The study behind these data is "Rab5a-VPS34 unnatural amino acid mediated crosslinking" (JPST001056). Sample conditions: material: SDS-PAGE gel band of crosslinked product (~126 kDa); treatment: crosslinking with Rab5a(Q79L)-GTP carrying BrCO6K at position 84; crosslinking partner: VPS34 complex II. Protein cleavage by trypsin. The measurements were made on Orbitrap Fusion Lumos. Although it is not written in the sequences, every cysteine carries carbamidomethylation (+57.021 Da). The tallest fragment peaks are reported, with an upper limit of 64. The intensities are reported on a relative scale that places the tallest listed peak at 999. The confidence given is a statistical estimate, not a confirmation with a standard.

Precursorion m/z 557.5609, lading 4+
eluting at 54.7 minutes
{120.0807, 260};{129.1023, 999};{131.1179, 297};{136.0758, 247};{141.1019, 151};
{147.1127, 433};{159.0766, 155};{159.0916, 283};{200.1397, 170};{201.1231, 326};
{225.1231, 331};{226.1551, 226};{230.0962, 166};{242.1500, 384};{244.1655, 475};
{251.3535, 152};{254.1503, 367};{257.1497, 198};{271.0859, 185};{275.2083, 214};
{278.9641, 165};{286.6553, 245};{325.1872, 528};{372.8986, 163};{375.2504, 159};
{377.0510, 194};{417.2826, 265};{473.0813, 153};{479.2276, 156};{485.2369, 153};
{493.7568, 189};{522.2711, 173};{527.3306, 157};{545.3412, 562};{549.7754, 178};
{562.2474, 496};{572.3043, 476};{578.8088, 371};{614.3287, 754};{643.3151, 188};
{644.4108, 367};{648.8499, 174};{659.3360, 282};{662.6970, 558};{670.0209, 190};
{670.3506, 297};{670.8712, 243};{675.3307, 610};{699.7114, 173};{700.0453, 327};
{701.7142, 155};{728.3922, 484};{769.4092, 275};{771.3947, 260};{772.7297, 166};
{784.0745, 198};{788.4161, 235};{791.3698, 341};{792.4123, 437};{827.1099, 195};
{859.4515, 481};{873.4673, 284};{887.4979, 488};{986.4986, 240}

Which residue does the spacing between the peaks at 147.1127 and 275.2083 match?
It works out to 128.0956, which fits lysine (K) (residue mass 128.0950).

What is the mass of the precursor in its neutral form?
The expression (m/z − 1.00728) × 4 evaluates to 2226.214 Da.

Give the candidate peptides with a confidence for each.
IQDLEHHLGLALNEVQAAKK - confident

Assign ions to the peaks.
y1-H2O+ (129.1023) | y1+ (147.1127) | b2-NH3+ (225.1231) | b2+ (242.1500) | y2+ (275.2083) | y4+ (417.2826) | b8++ (493.7568) | b9++ (522.2711) | y5+ (545.3412) | b10++ (578.8088) | b11++ (614.3287) | y6+ (644.4108) | y18+++ (662.6970) | b12++ (670.8712) | b14++ (792.4123) | y8+ (887.4979) | b8+ (986.4986)